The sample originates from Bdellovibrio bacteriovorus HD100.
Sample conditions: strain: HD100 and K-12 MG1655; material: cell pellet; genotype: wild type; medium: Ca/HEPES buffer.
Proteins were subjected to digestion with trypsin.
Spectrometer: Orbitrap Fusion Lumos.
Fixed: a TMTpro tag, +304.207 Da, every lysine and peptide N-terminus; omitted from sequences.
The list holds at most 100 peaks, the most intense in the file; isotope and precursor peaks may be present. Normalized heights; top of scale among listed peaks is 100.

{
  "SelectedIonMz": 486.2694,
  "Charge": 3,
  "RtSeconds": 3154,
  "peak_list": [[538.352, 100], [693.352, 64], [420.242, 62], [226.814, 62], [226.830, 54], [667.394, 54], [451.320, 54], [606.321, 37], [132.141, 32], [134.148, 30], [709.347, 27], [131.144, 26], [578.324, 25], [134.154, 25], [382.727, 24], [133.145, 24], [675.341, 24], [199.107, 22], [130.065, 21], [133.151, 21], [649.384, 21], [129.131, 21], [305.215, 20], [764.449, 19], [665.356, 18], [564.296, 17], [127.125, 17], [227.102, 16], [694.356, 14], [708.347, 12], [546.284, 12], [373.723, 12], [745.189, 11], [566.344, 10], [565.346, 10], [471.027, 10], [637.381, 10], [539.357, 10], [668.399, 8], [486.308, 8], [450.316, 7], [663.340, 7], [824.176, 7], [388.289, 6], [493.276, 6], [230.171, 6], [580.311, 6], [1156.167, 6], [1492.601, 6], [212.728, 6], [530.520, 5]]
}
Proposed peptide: DWSPESK
ID confidence: firm, 99%
Alternatives: none in contention
Monoisotopic mass: 1455.7855 Da; Mass error: +0.6 ppm; Share of listed intensity explained: 71%; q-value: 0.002; From protein: Murein peptide amidase A (B9G79_02330, A0A1Z3N4T6); Measured neutral mass: 1455.786 Da; Order taken from the database: none
Identified fragments:
| m/z | ion |
|---|---|
| 451.320 | y1 |
| 538.352 | y2 |
| 667.394 | y3 |
| 764.449 | y4 |
| 382.727 | y4^2+ |
| 420.242 | b1 |
| 606.321 | b2 |
| 693.352 | b3 |
| 649.384 | y3-H2O |
| 373.723 | y4-H2O^2+ |
| 675.341 | b3-H2O |
| 578.324 | a2 |
| 665.356 | a3 |
| 199.107 | int(PE-CO) |
| 227.102 | int(PE) |
| 305.215 | tag ion |
| 127.125 | reporter |
| 129.131 | reporter |
| 131.144 | reporter |
| 132.141 | reporter |
| 133.145 | reporter |
| 133.151 | reporter |
| 134.148 | reporter |
| 134.154 | reporter |
| 539.357 | y2 iso1 |
| 668.399 | y3 iso1 |
| 694.356 | b3 iso1 |